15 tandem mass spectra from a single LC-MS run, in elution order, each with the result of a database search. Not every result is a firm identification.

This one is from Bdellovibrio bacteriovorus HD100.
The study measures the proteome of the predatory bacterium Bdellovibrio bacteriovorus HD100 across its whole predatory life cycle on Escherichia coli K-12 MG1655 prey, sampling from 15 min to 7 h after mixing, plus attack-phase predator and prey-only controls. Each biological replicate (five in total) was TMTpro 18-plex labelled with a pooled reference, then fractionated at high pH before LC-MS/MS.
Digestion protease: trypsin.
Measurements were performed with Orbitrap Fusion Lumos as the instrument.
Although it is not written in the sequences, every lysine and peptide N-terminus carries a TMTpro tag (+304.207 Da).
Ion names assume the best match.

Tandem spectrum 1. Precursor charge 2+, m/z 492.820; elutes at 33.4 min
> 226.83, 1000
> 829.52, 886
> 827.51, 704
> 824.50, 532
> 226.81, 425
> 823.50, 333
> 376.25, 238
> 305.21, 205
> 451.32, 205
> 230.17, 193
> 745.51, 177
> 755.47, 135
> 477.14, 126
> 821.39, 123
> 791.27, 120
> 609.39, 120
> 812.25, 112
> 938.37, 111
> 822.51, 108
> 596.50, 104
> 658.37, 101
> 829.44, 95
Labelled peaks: none made
Hits: none found

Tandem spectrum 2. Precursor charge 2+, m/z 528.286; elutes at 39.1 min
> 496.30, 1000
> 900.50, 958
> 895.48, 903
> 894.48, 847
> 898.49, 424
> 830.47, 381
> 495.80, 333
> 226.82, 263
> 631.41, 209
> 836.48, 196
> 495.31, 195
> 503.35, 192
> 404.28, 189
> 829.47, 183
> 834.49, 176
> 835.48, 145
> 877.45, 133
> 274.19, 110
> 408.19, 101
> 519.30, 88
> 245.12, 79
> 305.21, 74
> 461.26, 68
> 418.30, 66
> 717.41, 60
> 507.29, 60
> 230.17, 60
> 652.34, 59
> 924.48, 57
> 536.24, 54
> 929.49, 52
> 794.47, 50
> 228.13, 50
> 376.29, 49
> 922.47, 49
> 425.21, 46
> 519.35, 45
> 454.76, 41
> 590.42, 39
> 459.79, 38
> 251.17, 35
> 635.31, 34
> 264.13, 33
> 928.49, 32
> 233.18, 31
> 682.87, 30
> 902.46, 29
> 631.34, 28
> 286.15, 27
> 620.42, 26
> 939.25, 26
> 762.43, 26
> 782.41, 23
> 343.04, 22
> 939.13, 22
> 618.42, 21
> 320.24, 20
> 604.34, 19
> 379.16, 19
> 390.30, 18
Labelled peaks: none made
Hits: no confident match

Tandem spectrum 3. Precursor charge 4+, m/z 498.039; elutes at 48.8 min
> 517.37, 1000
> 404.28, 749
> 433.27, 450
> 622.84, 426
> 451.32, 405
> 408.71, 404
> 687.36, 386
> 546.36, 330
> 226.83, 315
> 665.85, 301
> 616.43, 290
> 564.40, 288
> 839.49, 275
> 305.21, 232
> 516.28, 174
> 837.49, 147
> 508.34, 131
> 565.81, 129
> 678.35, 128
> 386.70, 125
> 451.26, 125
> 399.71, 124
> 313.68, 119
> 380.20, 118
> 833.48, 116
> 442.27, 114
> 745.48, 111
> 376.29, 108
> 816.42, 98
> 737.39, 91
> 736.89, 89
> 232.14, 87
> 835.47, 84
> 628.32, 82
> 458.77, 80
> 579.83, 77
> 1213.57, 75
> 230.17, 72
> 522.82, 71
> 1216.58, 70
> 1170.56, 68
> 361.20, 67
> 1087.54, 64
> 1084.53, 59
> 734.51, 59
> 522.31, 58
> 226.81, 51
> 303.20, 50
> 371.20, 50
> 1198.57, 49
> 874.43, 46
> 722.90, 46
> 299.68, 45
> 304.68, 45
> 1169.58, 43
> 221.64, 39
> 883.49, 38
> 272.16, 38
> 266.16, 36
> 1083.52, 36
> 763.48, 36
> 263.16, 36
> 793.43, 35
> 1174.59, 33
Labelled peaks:
451.32	y1 +K
508.34	y2 +G
458.77	y5^2+ +RDH
516.28	y6^2+ +D
565.81	y7^2+ +V
622.84	y8^2+ +N
687.36	y9^2+ +E
736.89	y10^2+ +V
793.43	y11^2+ +L
404.28	b1 +V
517.37	b2 +L
616.43	b3 +V
745.48	b4 +E
678.35	y9-H2O^2+
376.29	a1
305.21	whole tag
737.39	y10^2+ 13C
Hits:
  VLVENVDRDHGK (firm, 99%)

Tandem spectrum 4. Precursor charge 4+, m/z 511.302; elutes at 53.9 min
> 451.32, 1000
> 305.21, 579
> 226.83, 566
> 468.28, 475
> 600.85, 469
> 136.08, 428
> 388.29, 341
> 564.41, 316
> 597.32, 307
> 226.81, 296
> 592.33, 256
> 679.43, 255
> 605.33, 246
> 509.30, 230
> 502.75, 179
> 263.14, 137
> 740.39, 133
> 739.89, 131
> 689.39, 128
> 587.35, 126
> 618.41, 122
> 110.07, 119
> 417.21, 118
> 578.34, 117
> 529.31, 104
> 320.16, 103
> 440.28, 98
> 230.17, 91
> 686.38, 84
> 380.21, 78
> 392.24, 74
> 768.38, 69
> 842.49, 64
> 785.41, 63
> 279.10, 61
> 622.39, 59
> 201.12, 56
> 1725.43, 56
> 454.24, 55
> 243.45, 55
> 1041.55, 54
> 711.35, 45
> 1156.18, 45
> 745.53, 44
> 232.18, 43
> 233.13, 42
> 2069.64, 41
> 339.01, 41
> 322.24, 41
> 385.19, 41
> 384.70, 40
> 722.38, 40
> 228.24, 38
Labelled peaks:
451.32	y1 +K
564.41	y2 +I
679.43	y3 +D
842.49	y4 +Y
468.28	b1 +Y
597.32	b2 +E
768.38	b4 +NG
600.85	b5^2+ +K
739.89	b7^2+ +YD
592.33	b5-NH3^2+
440.28	a1
740.39	a4
279.10	int. YD
136.08	immonium Y
305.21	whole tag
Hits:
  YENGKYDIK (good, 90%)

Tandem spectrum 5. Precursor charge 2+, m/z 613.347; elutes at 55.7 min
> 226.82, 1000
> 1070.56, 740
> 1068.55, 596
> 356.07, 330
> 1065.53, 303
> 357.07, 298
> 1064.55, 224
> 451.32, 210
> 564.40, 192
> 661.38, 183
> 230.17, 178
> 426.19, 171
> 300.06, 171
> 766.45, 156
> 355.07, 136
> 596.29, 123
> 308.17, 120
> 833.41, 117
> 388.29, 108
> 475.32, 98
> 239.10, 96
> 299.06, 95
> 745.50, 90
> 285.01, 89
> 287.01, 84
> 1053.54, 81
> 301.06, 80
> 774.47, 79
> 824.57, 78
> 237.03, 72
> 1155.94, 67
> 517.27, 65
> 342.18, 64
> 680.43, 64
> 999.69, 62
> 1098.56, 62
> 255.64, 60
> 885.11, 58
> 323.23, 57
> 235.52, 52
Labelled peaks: none made
Hits: unidentified

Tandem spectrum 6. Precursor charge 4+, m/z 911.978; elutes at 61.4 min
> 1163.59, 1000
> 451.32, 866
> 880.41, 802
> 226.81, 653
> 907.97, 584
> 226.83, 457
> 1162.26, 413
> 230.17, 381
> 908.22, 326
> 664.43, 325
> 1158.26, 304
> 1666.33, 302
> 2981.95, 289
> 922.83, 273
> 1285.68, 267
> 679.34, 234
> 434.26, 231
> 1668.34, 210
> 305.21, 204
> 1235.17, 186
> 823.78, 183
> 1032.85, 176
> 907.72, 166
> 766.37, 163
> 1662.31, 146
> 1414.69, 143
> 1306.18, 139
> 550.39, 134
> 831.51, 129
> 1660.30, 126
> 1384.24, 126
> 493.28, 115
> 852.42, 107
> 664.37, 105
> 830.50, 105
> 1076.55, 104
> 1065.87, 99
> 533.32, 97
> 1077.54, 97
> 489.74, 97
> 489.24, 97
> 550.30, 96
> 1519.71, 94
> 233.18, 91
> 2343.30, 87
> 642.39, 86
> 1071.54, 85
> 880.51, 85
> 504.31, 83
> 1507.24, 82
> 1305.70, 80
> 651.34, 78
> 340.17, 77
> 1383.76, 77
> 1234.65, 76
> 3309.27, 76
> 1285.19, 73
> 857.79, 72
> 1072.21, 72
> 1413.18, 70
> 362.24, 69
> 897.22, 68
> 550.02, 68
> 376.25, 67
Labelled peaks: none made
Hits: unidentified

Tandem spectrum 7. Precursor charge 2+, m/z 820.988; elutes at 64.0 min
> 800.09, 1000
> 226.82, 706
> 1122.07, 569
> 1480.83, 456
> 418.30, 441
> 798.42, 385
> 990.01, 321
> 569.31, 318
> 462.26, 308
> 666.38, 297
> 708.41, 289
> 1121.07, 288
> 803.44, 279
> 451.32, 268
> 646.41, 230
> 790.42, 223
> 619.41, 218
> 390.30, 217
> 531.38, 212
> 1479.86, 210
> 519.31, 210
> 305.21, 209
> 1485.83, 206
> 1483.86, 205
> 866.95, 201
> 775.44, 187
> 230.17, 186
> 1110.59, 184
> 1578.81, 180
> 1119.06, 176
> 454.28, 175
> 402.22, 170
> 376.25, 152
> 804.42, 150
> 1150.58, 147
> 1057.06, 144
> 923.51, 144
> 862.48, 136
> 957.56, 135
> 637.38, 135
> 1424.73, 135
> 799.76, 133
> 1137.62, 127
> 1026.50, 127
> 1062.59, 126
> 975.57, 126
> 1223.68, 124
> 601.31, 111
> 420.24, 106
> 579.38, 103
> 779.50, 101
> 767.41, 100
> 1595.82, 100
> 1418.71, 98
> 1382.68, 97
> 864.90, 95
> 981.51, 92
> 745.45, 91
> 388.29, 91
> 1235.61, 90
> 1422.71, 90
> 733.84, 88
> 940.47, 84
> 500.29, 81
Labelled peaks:
451.32	y1 +K
579.38	y2 +Q
779.50	y4 +IS
1110.59	y7 +DES
1223.68	y8 +I
418.30	b1 +I
531.38	b2 +I
646.41	b3 +D
775.44	b4 +E
862.48	b5 +S
975.57	b6 +I
1062.59	b7 +S
957.56	b6-H2O
390.30	a1
305.21	whole tag
Hits:
  IIDESISQK (firm, 99%)

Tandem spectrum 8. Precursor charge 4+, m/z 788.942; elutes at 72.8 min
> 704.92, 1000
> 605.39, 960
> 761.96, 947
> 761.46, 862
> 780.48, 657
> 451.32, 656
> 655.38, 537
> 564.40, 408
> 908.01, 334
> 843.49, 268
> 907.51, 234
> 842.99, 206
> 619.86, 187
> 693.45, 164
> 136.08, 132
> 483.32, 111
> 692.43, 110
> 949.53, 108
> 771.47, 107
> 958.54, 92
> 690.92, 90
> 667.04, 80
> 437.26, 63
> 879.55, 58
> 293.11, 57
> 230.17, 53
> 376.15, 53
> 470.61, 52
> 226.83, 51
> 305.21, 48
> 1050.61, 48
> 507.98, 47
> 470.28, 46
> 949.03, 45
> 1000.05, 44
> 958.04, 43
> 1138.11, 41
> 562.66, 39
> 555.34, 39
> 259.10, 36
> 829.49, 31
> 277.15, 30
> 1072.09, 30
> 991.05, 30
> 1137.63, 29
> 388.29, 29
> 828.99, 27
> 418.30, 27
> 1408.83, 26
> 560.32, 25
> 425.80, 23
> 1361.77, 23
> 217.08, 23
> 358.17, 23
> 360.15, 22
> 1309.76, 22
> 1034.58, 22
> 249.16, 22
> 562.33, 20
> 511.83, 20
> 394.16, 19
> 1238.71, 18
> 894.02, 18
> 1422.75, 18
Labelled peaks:
451.32	y1 +K
564.40	y2 +I
693.45	y3 +E
780.48	y4 +S
879.55	y5 +V
1050.61	y7 +GN
1137.63	y8 +S
418.30	b1 +L
425.80	b2^2+ +K
483.32	b3^2+ +D
511.83	b4^2+ +G
555.34	b5^2+ +S
619.86	b6^2+ +E
1309.76	b7 +A
655.38	b7^2+
1408.83	b8 +V
704.92	b8^2+
761.46	b9^2+ +L
842.99	b10^2+ +Y
907.51	b11^2+ +E
958.04	b12^2+ +T
560.32	y8-H2O^2+
949.03	b12-H2O^2+
1000.05	b13-NH3^2+
217.08	int. SE
249.16	int. LY-CO
259.10	int. SGN
277.15	int. LY
293.11	int. YE
358.17	int. SGNV
360.15	int. TSGN
376.15	int. YET-H2O
394.16	int. YET
136.08	immonium Y
305.21	whole tag
761.96	b9^2+ 13C
843.49	b10^2+ 13C
908.01	b11^2+ 13C
958.54	b12^2+ 13C
Hits:
  LKDGSEAVLYETTSGNVSEIK (firm, 99%)

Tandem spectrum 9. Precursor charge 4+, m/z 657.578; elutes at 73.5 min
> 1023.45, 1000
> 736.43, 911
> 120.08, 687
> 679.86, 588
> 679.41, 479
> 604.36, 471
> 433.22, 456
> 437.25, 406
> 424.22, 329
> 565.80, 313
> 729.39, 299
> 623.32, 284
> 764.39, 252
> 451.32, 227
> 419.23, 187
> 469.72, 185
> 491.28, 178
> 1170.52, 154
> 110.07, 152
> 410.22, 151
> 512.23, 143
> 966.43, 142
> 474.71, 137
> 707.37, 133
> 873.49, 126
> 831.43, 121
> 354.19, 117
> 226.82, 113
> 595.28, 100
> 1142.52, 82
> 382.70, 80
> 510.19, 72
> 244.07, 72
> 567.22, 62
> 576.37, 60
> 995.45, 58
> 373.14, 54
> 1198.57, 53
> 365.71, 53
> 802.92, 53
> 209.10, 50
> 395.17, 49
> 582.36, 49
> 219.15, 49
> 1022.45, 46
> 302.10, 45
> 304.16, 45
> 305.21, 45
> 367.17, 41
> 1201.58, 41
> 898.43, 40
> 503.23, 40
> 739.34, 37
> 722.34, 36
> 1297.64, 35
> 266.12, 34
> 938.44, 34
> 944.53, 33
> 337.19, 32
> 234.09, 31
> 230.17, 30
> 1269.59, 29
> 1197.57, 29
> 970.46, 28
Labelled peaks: none made
Hits: no peptide assigned

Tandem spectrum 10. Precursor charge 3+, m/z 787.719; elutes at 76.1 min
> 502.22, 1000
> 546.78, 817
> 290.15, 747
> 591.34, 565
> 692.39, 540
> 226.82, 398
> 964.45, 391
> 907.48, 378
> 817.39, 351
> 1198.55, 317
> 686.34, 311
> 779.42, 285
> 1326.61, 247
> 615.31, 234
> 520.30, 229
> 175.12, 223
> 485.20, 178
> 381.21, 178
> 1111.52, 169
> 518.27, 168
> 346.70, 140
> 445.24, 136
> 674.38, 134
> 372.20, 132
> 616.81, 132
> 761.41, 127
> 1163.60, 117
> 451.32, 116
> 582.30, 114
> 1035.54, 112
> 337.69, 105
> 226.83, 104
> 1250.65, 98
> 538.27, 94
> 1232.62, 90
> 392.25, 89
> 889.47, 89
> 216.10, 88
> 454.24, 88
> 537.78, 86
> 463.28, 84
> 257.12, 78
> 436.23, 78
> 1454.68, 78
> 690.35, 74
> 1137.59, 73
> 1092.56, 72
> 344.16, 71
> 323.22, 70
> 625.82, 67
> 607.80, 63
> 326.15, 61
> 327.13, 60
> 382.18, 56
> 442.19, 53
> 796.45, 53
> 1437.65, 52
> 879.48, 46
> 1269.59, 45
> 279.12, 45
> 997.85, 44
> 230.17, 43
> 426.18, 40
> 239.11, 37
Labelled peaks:
175.12	y1 +R
290.15	y2 +D
502.22	y4 +PD
615.31	y5 +I
686.34	y6 +A
817.39	y7 +M
964.45	y8 +F
1111.52	y9 +F
1198.55	y10 +S
1269.59	y11 +A
1326.61	y12 +G
1454.68	y13 +Q
392.25	b1 +S
463.28	b2 +A
520.30	b3 +G
591.34	b4 +A
692.39	b5 +T
779.42	b6 +S
907.48	b7 +Q
1035.54	b8 +Q
1092.56	b9 +G
1163.60	b10 +A
485.20	y4-NH3
1437.65	y13-NH3
674.38	b5-H2O
761.41	b6-H2O
889.47	b7-H2O
1232.62	b11-H2O
879.48	a7
216.10	int. SQ
257.12	int. QQ
279.12	int. FM
326.15	int. SQQ-H2O
344.16	int. SQQ
382.18	int. SFF
426.18	int. FFM
Hits:
  SAGATSQQGASFFMAIPDDR (firm, 99%)

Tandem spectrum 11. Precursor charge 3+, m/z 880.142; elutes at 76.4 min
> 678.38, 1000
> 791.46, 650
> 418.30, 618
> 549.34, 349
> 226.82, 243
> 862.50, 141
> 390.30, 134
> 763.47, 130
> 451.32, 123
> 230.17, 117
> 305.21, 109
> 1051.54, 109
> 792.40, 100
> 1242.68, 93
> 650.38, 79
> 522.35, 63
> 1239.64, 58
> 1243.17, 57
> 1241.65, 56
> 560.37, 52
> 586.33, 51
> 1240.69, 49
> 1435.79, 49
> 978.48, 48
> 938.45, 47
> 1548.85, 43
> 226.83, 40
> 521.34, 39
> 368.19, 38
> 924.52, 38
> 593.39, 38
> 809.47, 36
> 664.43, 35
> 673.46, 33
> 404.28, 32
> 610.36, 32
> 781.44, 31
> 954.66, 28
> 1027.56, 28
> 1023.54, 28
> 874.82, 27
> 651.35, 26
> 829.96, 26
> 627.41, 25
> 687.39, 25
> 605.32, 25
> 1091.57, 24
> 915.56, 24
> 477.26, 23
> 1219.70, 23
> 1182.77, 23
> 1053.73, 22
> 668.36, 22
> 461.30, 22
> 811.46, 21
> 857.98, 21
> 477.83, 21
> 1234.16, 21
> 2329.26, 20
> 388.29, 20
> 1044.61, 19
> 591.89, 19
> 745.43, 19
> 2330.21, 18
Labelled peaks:
451.32	y1 +K
522.35	y2 +A
593.39	y3 +A
664.43	y4 +A
811.46	y5 +M[+15.9949]
477.26	b2 +DG
605.32	b3 +Q
938.45	b6 +FEG
1051.54	b7 +L
1023.54	a7
305.21	whole tag
Hits:
  DGQFEGLPVGNPIAQM[+15.9949]AAAK (good, 90%)

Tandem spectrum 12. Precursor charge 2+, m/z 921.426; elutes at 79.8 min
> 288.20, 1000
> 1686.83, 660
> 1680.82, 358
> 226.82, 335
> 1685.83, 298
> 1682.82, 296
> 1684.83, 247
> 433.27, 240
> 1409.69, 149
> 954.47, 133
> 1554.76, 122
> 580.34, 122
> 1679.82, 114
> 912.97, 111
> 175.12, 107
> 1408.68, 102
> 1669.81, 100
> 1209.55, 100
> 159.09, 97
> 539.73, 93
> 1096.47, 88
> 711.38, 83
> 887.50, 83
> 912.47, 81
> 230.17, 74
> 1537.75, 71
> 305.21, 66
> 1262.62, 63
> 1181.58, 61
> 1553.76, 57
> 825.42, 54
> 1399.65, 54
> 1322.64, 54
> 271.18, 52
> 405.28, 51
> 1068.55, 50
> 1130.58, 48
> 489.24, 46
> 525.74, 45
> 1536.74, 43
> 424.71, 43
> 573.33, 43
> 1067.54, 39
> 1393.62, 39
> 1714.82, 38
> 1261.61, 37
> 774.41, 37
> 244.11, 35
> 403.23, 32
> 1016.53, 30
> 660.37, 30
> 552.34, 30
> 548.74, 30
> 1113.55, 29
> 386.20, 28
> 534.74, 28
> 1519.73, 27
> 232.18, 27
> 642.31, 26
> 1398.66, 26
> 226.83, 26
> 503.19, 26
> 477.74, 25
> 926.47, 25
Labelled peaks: none made
Hits: no reliable match
Some peaks fit a peptide that may have been co-isolated: QFMNELNSGLDLR [z=2] - y1 175.12, y2 288.20, y3 403.23, y5 573.33, b2 580.34, y6 660.37, b3 711.38, y7 774.41, b4 825.42, y8 887.50, b5 954.47, y10 1130.58, y11 1261.61, y12 1408.68, b11 1553.76

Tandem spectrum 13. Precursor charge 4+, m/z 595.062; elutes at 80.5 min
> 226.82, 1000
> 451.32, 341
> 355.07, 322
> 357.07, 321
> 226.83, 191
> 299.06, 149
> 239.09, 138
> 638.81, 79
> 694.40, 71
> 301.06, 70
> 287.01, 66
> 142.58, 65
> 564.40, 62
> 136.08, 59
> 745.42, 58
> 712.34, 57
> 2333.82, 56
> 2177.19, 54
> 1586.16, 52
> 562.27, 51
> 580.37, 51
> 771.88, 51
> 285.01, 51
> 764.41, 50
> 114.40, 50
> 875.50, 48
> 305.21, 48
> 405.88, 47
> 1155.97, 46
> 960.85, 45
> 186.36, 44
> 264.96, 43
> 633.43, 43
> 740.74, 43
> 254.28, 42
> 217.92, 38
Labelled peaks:
451.32	y1 +K
580.37	y2 +E
694.40	y4 +GG
638.81	b8^2+
712.34	b9^2+ +F
136.08	immonium Y
305.21	whole tag
Hits:
  DQEEYLGHFFLGGEK (good, 90%)

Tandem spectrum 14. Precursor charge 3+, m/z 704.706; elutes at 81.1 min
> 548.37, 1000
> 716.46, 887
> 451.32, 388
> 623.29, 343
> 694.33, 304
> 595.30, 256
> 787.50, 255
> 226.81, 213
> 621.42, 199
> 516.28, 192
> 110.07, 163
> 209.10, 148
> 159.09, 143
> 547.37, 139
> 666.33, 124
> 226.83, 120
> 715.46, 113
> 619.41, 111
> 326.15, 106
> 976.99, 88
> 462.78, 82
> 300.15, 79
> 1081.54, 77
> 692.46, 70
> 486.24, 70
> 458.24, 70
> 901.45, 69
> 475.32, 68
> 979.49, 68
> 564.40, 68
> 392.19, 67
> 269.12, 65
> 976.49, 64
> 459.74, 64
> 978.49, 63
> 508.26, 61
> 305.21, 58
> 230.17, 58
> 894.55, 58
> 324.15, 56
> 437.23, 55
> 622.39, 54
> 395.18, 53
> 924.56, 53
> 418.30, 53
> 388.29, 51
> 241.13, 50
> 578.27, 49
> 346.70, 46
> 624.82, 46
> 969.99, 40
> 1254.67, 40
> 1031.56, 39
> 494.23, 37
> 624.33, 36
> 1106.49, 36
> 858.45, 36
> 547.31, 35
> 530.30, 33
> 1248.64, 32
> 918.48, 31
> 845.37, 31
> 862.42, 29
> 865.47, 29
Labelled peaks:
346.70	y5^2+
918.48	y7 +PE
459.74	y7^2+
1031.56	y8 +L
516.28	y8^2+
624.33	y10^2+ +TD
418.30	b1 +L
475.32	b2 +G
622.39	b3 +F
865.47	b5 +QD
1081.54	b7 +TD
901.45	y7-NH3
305.21	whole tag
624.82	y10^2+ 13C
Hits:
  LGFQDTDLPEVFRDR (good, 90%)

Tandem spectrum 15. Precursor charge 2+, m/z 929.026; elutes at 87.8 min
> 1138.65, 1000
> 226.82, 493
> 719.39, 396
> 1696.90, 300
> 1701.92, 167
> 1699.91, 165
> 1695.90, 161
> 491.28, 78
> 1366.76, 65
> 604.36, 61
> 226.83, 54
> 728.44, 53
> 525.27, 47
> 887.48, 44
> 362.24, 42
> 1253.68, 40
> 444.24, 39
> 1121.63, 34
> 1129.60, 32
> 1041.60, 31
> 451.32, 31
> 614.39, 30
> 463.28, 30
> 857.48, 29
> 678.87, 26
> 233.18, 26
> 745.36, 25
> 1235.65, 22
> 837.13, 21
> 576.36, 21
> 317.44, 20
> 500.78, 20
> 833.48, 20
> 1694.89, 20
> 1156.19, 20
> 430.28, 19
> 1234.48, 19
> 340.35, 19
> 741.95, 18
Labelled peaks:
430.28	y4
614.39	y6 +LA
728.44	y7 +N
857.48	y8 +E
1041.60	y10 +AL
1138.65	y11 +P
1253.68	y12 +D
1366.76	y13 +L
362.24	b1 +G
491.28	b2 +E
604.36	b3 +L
719.39	b4 +D
887.48	b6 +PA
1129.60	b8 +LE
1121.63	y11-NH3
463.28	a2
576.36	a3
525.27	int. PALEN
Hits:
  GELDPALENLAAALR (firm, 99%)